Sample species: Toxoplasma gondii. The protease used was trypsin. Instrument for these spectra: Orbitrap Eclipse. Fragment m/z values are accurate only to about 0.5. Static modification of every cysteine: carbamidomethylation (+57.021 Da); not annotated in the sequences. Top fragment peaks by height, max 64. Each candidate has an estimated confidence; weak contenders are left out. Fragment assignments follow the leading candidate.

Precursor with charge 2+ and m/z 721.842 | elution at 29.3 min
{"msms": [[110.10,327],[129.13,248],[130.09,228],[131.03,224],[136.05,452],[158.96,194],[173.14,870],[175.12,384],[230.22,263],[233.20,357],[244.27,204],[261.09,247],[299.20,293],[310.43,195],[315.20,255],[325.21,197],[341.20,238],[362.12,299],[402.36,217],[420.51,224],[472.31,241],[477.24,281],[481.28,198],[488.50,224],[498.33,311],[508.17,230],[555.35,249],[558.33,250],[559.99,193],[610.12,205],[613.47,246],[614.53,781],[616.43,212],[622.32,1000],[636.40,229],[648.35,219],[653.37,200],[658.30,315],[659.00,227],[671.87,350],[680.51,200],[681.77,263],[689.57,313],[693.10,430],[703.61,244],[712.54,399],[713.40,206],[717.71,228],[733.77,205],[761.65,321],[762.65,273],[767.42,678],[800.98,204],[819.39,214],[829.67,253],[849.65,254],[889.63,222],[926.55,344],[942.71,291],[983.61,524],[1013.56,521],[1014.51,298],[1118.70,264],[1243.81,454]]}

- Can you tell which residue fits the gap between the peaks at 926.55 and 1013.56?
  A difference of 87.01 is observed; it matches serine (S), residue mass 87.03.

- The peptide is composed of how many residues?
  15 residues in total.

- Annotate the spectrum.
  129.13 (y1-H2O); 230.22 (b3); 299.20 (b4-H2O); 402.36 (a5 or y3-H2O); 420.51 (y3 or y8++); 712.54 (prec-H2O++); 849.65 (b10); 926.55 (y9); 1013.56 (y10); 1014.51 (y10 13C)

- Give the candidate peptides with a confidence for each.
  SAASLSSSASSSWSK (0.99)